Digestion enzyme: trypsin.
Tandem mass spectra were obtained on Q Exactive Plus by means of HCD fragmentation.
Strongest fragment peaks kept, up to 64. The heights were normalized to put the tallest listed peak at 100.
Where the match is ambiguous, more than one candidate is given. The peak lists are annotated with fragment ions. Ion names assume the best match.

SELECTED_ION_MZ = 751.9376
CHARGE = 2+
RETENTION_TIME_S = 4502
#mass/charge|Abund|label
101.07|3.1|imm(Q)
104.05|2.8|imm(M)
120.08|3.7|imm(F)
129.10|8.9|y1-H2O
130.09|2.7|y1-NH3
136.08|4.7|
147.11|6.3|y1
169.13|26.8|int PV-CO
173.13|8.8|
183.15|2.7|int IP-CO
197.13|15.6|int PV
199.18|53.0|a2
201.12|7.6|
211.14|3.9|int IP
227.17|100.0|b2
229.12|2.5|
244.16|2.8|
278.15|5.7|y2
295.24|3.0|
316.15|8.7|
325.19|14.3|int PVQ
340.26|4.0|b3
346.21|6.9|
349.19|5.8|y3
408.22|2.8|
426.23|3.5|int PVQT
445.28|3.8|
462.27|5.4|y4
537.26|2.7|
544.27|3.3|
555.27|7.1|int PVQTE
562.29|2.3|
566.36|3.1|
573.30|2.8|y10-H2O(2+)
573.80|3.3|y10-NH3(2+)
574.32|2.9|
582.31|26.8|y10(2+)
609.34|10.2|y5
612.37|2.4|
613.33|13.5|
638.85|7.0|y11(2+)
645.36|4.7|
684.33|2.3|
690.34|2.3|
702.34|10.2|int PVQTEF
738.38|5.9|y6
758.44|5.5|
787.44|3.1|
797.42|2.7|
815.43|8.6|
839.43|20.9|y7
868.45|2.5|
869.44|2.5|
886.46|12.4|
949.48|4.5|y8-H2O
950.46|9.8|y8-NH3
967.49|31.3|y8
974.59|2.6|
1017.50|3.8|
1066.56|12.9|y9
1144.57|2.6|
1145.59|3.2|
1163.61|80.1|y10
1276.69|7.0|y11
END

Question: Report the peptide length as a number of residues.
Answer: Residue count: 13.

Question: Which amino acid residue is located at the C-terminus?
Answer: K, that is, lysine.

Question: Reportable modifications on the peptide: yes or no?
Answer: Nope.

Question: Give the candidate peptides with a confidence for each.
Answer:
#1 ILIPVQTEFLAMK [near certain]

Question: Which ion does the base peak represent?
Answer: The ion b2 accounts for m/z 227.17: the first 2 residues (IL), charge 1+.

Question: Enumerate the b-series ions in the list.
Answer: b2 and b3.

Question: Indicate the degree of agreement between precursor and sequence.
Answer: The computed m/z is 751.9362; the error is therefore +1.9 ppm.